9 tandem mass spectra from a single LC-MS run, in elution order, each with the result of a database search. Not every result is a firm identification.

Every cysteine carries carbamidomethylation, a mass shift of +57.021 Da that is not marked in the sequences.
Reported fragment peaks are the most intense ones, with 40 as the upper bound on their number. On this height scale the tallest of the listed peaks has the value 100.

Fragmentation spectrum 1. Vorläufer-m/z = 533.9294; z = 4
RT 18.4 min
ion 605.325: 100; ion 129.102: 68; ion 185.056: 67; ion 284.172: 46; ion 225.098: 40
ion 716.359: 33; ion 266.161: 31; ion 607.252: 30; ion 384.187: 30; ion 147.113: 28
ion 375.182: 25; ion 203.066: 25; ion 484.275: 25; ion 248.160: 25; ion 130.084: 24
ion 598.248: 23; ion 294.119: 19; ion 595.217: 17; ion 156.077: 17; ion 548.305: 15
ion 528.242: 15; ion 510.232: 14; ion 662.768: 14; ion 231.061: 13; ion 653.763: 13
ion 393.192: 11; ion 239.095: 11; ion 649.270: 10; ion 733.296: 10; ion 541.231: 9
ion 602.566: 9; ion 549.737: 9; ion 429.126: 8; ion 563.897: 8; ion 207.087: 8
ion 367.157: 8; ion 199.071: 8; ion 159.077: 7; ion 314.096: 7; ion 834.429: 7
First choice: DDSHS(ph)AEDS(ph)EDEKEDHK [moderate, 65%]; else DDS(ph)HSAEDS(ph)EDEKEDHK [very weak, 35%]
Positional isomers that this scan does not fully resolve.
Protein: Nuclear ubiquitous casein and cyclin-dependent kinase substrate 1 (NUCKS1, Q9H1E3)
Peak assignments under the best match: 147.113 y1 | 284.172 y2 | 528.242 y4 | 393.192 y6(2+) | 231.061 b2 | 129.102 y1-H2O | 130.084 y1-NH3 | 266.161 y2-H2O | 510.232 y4-H2O | 384.187 y6-H2O(2+) | 549.737 y9-H3PO4(2+) | 607.252 y10-H3PO4(2+) | 595.217 b6-H3PO4 | 203.066 a2

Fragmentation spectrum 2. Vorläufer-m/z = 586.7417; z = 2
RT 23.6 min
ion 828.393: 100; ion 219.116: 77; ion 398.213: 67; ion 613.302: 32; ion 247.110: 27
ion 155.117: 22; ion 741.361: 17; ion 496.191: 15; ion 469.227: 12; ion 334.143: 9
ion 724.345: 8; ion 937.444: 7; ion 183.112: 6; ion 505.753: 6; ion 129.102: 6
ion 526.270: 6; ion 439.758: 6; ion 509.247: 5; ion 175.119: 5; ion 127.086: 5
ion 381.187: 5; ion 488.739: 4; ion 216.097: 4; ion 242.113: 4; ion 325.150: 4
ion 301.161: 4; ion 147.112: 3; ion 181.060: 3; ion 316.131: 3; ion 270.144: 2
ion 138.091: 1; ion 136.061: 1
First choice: M(ox)VSQSQPGS(ph)R [very strong, 99%]
Theoretical neutral mass: 1171.4693 Da
Precursor error: -0.4 ppm
Protein: CLIP-associating protein 2 (CLASP2, O75122)
Order taken from the database: M1-V2, Q4-Q6, P7-S9
Peak assignments: 175.119 y1 | 496.191 y4 | 247.110 b2 | 334.143 b3 | 301.161 y3-H3PO4 | 398.213 y4-H3PO4 | 526.270 y5-H3PO4 | 613.302 y6-H3PO4 | 741.361 y7-H3PO4 | 828.393 y8-H3PO4 | 183.112 b2-CH4SO | 270.144 b3-CH4SO | 316.131 b3-H2O | 219.116 a2 | 216.097 SQ internal

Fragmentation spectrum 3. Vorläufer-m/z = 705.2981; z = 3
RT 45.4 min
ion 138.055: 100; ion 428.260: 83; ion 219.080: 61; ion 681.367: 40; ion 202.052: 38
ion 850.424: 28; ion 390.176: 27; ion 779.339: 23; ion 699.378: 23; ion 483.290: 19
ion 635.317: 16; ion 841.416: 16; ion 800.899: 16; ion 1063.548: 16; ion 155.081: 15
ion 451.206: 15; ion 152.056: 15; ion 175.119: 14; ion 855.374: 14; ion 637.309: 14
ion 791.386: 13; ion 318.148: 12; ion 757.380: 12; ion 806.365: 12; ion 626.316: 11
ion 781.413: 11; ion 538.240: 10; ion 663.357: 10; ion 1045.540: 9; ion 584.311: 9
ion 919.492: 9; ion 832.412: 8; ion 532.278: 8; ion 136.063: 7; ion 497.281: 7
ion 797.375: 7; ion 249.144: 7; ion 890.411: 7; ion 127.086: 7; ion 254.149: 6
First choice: AM(ox)VSPFHS(ph)PPSTPSS(ph)PGVR [moderate, 80%]; else AM(ox)VS(ph)PFHSPPSTPSS(ph)PGVR [very weak, 15%]
Positional isomers that this scan does not fully resolve.
Protein: CapZ-interacting protein (RCSD1, Q6JBY9)
Peak assignments under the best match: 175.119 y1 | 428.260 y4 | 779.339 y7 | 390.176 y7(2+) | 219.080 b2 | 318.148 b3 | 497.281 y5-H3PO4 | 249.144 y5-H3PO4(2+) | 584.311 y6-H3PO4 | 681.367 y7-H3PO4 | 1063.548 y11-H3PO4 | 532.278 y11-H3PO4(2+) | 806.365 y15-H3PO4(2+) | 155.081 b2-CH4SO | 254.149 b3-CH4SO

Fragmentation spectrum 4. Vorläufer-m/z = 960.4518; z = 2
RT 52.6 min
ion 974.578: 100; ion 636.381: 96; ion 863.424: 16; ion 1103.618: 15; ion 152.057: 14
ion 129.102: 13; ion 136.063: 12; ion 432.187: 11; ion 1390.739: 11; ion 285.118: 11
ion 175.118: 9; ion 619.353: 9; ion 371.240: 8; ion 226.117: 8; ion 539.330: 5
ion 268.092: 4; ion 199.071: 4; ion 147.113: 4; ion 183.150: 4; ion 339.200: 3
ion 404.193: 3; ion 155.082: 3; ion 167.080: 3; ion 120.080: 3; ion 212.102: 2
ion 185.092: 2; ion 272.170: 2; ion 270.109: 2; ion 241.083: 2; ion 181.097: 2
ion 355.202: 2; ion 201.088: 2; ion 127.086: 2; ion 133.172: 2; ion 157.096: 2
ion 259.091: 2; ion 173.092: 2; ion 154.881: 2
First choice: SQS(ph)FSEAEPQLPPAPVR [moderate, 75%]; else S(ph)QSFSEAEPQLPPAPVR [very weak, 20%]
Positional isomers that this scan does not fully resolve.
Protein: Tensin-1 (TNS1, Q9HBL0)
Peak assignments under the best match: 175.118 y1 | 371.240 y3 | 539.330 y5 | 636.381 y6 | 974.578 y9 | 1103.618 y10 | 1390.739 y13 | 619.353 y6-NH3 | 199.071 b2-NH3 | 285.118 b3-H3PO4 | 432.187 b4-H3PO4 | 173.092 EA-CO internal | 201.088 EA internal | 226.117 PQ internal | 339.200 PQL internal | 120.080 immonium F

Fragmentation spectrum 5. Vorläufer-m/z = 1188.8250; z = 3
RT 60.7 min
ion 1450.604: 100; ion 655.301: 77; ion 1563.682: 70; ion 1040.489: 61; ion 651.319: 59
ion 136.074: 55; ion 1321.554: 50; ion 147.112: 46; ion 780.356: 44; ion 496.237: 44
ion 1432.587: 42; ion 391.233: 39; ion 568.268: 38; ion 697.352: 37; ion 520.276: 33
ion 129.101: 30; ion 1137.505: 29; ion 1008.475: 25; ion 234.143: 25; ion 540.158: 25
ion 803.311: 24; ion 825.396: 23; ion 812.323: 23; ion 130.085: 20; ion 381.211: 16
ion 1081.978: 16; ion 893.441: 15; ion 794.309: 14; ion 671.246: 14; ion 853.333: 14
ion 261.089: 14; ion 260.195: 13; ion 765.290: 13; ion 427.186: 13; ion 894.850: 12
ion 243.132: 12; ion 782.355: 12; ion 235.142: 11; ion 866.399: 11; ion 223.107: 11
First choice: STEHLSPNDNENDTSYVIES(ph)DEDLEMEMLK [strong, 90%]
Theoretical neutral mass: 3563.4481 Da
Precursor error: +1.4 ppm
Protein: Bifunctional 3'-5' exonuclease/ATP-dependent helicase WRN (WRN, Q14191)
Order taken from the database: S1-L5, P7-N8, D9-D21
Peak assignments: 147.112 y1 | 260.195 y2 | 391.233 y3 | 520.276 y4 | 651.319 y5 | 780.356 y6 | 893.441 y7 | 1008.475 y8 | 1137.505 y9 | 568.268 b5 | 655.301 b6 | 866.399 b8 | 129.101 y1-H2O | 130.085 y1-NH3 | 1321.554 y11-H3PO4 | 1450.604 y12-H3PO4 | 1563.682 y13-H3PO4 | 782.355 y13-H3PO4(2+) | 812.323 b15-H2O(2+) | 243.132 IE internal | 261.089 EM internal | 136.074 immonium Y

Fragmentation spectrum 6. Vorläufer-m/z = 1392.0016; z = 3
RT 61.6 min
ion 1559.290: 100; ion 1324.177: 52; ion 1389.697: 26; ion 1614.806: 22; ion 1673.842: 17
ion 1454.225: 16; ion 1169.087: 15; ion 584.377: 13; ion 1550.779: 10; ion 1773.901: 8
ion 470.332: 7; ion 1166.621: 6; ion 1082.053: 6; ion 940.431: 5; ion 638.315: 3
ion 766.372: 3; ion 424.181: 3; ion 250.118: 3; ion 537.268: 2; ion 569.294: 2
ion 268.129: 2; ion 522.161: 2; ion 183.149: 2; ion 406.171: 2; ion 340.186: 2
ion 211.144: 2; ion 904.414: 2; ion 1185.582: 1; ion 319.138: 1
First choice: SSS(ph)PTSSLTQPIEMPTLSSSPTEERPTVGPGQQDNPLLK [very weak, 25%]; else SS(ph)SPTSSLTQPIEMPTLSSSPTEERPTVGPGQQDNPLLK [very weak, 5%]; else SSSPTSSLTQPIEMPT(ph)LSSSPTEERPTVGPGQQDNPLLK [very weak, 5%]; else S(ph)SSPTSSLTQPIEMPTLSSSPTEERPTVGPGQQDNPLLK [very weak, 5%]; else something else [weak, 60%]
Positional isomers that this scan does not fully resolve.
Peak assignments under the best match: 470.332 y4 | 584.377 y5 | 1166.621 y11 | 1082.053 y20(2+) | 1169.087 y22(2+) | 1550.779 y29-H2O(2+) | 1614.806 y30-H2O(2+) | 522.161 b5-H2O | 340.186 PIE internal

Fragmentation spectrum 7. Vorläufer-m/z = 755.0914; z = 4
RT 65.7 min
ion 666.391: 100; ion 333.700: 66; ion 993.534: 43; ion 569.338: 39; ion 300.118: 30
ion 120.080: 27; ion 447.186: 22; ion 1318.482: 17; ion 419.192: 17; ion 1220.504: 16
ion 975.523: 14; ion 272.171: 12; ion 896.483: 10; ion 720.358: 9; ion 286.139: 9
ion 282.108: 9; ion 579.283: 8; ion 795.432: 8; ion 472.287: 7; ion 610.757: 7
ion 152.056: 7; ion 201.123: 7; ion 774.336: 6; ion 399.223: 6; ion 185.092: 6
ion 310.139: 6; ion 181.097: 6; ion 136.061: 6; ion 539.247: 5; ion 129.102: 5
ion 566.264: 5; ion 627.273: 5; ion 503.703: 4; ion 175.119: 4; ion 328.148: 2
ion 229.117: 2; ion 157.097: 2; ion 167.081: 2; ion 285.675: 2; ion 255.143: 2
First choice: KTSFDQDS(ph)DVDIFPSDFPTEPPSLPR [moderate, 70%]; else KTS(ph)FDQDSDVDIFPSDFPTEPPSLPR [very weak, 10%]; else KT(ph)SFDQDSDVDIFPSDFPTEPPSLPR [very weak, 10%]
Positional isomers that this scan does not fully resolve.
Protein: DNA topoisomerase 2-beta (TOP2B, Q02880)
Peak assignments under the best match: 175.119 y1 | 272.171 y2 | 472.287 y4 | 569.338 y5 | 666.391 y6 | 333.700 y6(2+) | 795.432 y7 | 896.483 y8 | 993.534 y9 | 720.358 y13(2+) | 1318.482 b11 | 255.143 y2-NH3 | 975.523 y9-H2O | 503.703 b9-H3PO4(2+) | 1220.504 b11-H3PO4 | 610.757 b11-H3PO4(2+) | 157.097 PS-CO internal | 167.081 PS-H2O internal | 185.092 PS internal | 201.123 SL internal | 229.117 DI internal | 282.108 PSD-H2O internal | 300.118 PSD internal | 310.139 PTE-H2O internal | 328.148 PTE internal | 447.186 FPSD internal | 120.080 immonium F

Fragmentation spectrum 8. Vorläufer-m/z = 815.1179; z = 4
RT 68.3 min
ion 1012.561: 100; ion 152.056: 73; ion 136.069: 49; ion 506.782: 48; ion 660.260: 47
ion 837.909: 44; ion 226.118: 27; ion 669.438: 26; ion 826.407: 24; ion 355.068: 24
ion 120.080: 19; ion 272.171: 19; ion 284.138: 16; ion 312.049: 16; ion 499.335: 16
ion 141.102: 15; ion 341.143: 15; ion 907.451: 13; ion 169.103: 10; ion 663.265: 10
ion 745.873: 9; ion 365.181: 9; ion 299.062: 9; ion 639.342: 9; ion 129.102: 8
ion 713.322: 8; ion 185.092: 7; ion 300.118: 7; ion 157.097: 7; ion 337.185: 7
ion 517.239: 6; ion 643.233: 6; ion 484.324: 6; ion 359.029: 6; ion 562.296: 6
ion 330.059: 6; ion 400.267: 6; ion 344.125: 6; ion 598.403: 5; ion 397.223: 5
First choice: SVSSS(ph)PWLPQDGFDPSDYAEPMDAVVKPR [weak, 40%]; else S(ph)VSSSPWLPQDGFDPSDYAEPMDAVVKPR [very weak, 25%]; else SVSS(ph)SPWLPQDGFDPSDYAEPMDAVVKPR [very weak, 10%]; else SVS(ph)SSPWLPQDGFDPSDYAEPMDAVVKPR [very weak, 10%]
Positional isomers that this scan does not fully resolve.
Protein: Rho GTPase-activating protein 35 (ARHGAP35, Q9NRY4)
Peak assignments under the best match: 272.171 y2 | 400.267 y3 | 499.335 y4 | 598.403 y5 | 669.438 y6 | 1012.561 y9 | 506.782 y9(2+) | 745.873 y13(2+) | 837.909 y15(2+) | 562.296 y10-H2O(2+) | 713.322 b7-H3PO4 | 826.407 b8-H3PO4 | 157.097 PS-CO internal | 185.092 PS internal | 226.118 PQ internal | 284.138 PW internal | 300.118 DPS internal | 341.143 PQD internal | 344.125 PMD internal | 397.223 PWL internal | 660.260 PQDGFD internal | 663.265 PSDYAE internal | 120.080 immonium F

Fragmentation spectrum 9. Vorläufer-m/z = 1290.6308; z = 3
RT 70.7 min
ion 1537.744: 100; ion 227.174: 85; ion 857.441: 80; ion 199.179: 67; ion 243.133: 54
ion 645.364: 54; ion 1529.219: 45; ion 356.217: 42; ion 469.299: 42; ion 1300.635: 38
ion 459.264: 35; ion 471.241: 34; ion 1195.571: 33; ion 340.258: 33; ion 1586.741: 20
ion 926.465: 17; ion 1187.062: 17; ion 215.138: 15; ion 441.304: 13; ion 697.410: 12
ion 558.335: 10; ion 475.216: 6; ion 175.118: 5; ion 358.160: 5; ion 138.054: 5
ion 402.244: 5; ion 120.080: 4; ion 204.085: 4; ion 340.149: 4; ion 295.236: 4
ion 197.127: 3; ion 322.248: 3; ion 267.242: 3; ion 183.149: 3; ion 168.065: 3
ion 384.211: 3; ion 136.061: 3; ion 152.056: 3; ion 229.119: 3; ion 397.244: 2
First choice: LILELDPTFEPIPTHMNALGSQANGSVS(ph)PDSVGGGLR [strong, 90%]
Theoretical neutral mass: 3868.8707 Da
Precursor error: -0.0 ppm
Protein: Tensin-3 (TNS3, Q68CZ2)
Order taken from the database: L5-D6, P7-S28, P29-D30, G34-L36
Peak assignments: 175.118 y1 | 402.244 y4 | 459.264 y5 | 558.335 y6 | 645.364 y7 | 857.441 y9 | 227.174 b2 | 340.258 b3 | 469.299 b4 | 697.410 b6 | 926.465 y10-H3PO4 | 322.248 b3-H2O | 199.179 a2 | 441.304 a4 | 215.138 LE-CO internal | 229.119 LD internal | 243.133 LE internal | 340.149 ELD-H2O internal | 356.217 ILE internal | 358.160 ELD internal | 471.241 LELD internal | 475.216 PTFE internal | 120.080 immonium F

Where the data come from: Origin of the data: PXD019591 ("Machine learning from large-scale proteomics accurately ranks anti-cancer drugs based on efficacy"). Sample: Homo sapiens. Sample conditions: material: cancer cell line. The peptides result from digestion with trypsin. Instrument used: Q Exactive Plus.